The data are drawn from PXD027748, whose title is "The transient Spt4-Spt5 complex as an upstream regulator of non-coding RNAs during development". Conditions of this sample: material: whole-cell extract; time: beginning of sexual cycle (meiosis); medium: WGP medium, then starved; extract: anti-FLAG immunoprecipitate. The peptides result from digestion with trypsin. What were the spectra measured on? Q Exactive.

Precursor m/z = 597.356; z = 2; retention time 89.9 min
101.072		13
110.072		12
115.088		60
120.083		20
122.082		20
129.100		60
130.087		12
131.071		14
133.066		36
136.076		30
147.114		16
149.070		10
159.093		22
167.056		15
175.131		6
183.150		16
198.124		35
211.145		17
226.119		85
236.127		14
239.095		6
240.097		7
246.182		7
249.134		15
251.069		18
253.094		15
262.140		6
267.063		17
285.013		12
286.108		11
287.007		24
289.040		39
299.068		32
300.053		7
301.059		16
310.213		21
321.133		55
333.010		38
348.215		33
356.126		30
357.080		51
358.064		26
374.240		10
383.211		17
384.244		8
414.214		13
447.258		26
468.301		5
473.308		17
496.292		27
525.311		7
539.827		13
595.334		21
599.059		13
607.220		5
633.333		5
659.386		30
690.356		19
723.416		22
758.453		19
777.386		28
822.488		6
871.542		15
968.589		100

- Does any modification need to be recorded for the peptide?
  No, none to report.

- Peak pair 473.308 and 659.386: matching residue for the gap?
  Subtraction gives 186.078, which matches the residue mass of tryptophan (W) (186.079).

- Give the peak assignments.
  147.114 = y1 | 246.182 = y2 | 374.240 = y3 | 473.308 = y4 | 659.386 = y5 | 758.453 = y6 | 871.542 = y7 | 968.589 = y8 | 226.119 = b2 | 130.087 = y1-17 | 198.124 = a2 | 310.213 = internal PLV | 414.214 = internal WVQ | 496.292 = internal PLVW | 723.416 = internal PLVWVQ | 101.072 = Q immonium | 159.093 = W immonium

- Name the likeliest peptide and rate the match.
  - PQPLVWVQVK [confident, 99%]

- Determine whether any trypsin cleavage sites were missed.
  No site was missed.

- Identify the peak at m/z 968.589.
  m/z 968.589 = y8; the last 8 residues (PLVWVQVK), charge 1+.